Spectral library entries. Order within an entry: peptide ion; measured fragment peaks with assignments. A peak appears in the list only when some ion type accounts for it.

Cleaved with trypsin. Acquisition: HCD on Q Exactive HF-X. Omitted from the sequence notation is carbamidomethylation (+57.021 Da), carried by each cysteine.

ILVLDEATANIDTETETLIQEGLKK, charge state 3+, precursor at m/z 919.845
129.10 6 y1-H2O
147.11 4 y1
185.17 20 internal LV-CO
199.18 44 a2
201.13 4 internal LD-CO
213.16 12 internal LV
227.18 100 b2
228.14 4 internal NI
229.12 5 internal LD
245.08 5 internal DE
275.21 4 y2
287.14 3 internal TAN
316.12 6 internal DEA
326.25 41 b3
328.19 7 internal VLD
358.17 7 internal LDE
429.20 4 internal LDEA
439.33 4 b4
441.28 3 internal LVLD
445.32 6 y4
574.36 6 y5
702.43 10 y6
802.94 4 y14²⁺
815.51 9 y7
859.48 4 y15²⁺
916.50 8 y16²⁺
928.60 3 y8
952.02 12 y17²⁺
1002.54 20 y18²⁺
1038.06 12 y19²⁺
1038.56 20 y19²⁺ iso1
1093.57 4 y20-H2O²⁺
1102.59 9 y20²⁺
1151.10 3 y21-H2O²⁺
1151.60 8 y21-NH3²⁺
1158.68 6 y10
1160.11 21 y21²⁺
1208.12 5 y22-NH3²⁺
1216.64 19 y22²⁺
1257.66 4 y23-NH3²⁺
1259.74 11 y11
1266.19 9 y23²⁺
1388.77 3 y12
1489.83 5 y13
1604.86 14 y14
1831.98 4 y16
Assignment confidence: 0.99

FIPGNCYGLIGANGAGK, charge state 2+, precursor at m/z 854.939
120.08 16 immonium F
129.10 9 y1-H2O
130.09 2 y1-NH3
147.11 4 y1
155.08 5 internal PG
186.13 2 y2-H2O
204.14 11 y2
233.17 28 a2
261.16 7 b2
269.13 13 internal PGN
275.08 2 internal NC
275.18 3 y3
332.20 7 y4
429.16 8 internal PGNC
446.24 8 y5
517.28 4 y6
557.28 2 y7-NH3
574.30 31 y7
592.22 5 internal PGNCY
649.25 2 internal PGNCYG
670.36 2 y8-NH3
687.39 14 y8
716.35 11 y15-NH3²⁺
724.86 100 y15²⁺
800.48 4 y9
857.50 19 y10
1020.56 11 y11
1180.60 4 y12
1294.65 2 y13
1351.66 6 y14
1448.72 13 y15
Assignment confidence: 0.99